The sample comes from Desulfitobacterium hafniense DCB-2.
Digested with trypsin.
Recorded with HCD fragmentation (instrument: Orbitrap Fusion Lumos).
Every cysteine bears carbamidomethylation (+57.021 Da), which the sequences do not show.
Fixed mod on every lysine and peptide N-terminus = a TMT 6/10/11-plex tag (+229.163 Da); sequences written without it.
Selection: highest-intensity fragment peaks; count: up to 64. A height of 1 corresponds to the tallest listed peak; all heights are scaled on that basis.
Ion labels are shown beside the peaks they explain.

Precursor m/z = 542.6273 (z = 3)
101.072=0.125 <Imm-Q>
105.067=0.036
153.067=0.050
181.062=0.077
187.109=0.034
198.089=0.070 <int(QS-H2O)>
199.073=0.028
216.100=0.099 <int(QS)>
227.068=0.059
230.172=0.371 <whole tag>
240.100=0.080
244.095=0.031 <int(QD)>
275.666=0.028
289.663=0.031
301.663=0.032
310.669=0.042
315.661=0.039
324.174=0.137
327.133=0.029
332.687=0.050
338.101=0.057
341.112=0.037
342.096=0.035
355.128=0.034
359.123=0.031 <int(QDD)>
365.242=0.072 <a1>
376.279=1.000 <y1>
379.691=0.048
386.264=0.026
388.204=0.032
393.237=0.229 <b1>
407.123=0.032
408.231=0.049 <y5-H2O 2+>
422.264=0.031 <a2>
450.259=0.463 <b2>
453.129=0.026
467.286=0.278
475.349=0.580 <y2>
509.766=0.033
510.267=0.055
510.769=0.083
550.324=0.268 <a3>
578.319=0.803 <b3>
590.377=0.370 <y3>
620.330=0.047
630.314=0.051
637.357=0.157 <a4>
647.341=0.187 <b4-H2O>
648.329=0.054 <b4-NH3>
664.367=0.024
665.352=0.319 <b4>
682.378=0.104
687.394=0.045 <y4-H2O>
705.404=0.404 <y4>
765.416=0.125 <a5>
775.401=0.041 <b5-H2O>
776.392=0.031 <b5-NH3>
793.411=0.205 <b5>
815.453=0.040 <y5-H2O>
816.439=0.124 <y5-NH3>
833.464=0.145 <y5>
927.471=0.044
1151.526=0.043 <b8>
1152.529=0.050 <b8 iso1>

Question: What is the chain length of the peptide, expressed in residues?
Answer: It contains 10 residues.

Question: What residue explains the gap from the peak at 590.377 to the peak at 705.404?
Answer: Gap 115.027: aspartate (D), residue mass 115.027.

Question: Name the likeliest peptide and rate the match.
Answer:
* YGQSQQDDVK (almost certain)

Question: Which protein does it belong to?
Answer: Uncharacterized protein (Dhaf_4157, B8FTS3), residues 147 to 156.

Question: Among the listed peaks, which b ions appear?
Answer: b1, b2, b3, b4, b5 and b8.

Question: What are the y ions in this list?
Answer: y1, y2, y3, y4 and y5.

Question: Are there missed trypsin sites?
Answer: Zero missed sites.